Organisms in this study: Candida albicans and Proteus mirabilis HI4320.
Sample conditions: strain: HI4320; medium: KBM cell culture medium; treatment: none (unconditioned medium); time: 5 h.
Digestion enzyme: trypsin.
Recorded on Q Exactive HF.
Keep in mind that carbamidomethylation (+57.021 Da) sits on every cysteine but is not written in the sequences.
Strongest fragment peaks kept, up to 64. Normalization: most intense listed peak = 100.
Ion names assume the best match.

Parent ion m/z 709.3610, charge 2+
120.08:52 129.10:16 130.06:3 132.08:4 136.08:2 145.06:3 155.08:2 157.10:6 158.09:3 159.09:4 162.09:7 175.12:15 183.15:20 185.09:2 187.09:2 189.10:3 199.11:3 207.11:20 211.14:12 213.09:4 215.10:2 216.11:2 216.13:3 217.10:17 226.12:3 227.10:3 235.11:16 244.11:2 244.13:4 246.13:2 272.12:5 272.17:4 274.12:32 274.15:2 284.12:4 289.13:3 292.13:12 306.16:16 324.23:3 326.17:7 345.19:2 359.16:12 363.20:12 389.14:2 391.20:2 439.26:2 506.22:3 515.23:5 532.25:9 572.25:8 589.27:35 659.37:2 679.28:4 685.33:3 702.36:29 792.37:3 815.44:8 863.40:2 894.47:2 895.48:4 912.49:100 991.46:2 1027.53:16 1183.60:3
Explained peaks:
* 175.12 = y1
* 306.16 = y2
* 532.25 = y4
* 589.27 = y5
* 702.36 = y6
* 815.44 = y7
* 912.49 = y8
* 1027.53 = y9
* 1183.60 = y11
* 235.11 = b2
* 292.13 = b3
* 391.20 = b4
* 506.22 = b5
* 158.09 = y1-NH3
* 289.13 = y2-NH3
* 515.23 = y4-NH3
* 572.25 = y5-NH3
* 685.33 = y6-NH3
* 895.48 = y8-NH3
* 217.10 = b2-H2O
* 274.12 = b3-H2O
* 207.11 = a2
* 363.20 = a4
* 129.10 = internal GV-CO
* 145.06 = internal SG
* 155.08 = internal GP
* 157.10 = internal GV
* 183.15 = internal PI-CO
* 185.09 = internal DP-CO
* 199.11 = internal PE-CO
* 211.14 = internal PI
* 213.09 = internal DP
* 215.10 = internal VD
* 226.12 = internal SGV-H2O
* 227.10 = internal PE
* 244.13 = internal SGV
* 272.12 = internal GVD
* 284.12 = internal GPE
* 324.23 = internal PIL
* 326.17 = internal DPI
* 359.16 = internal SGVD
* 439.26 = internal DPIL
* 120.08 = imm F
Candidate peptides:
- FSGVDPILGPEMR 99%
Monoisotopic mass: 1416.7071 Da | Bonds covered: 10 of 12 | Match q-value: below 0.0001 | Protein match: Carbamoyl phosphate synthase large chain (carB, B4F2U1) | Position in protein: 900-912 | Measured neutral mass: 1416.707 Da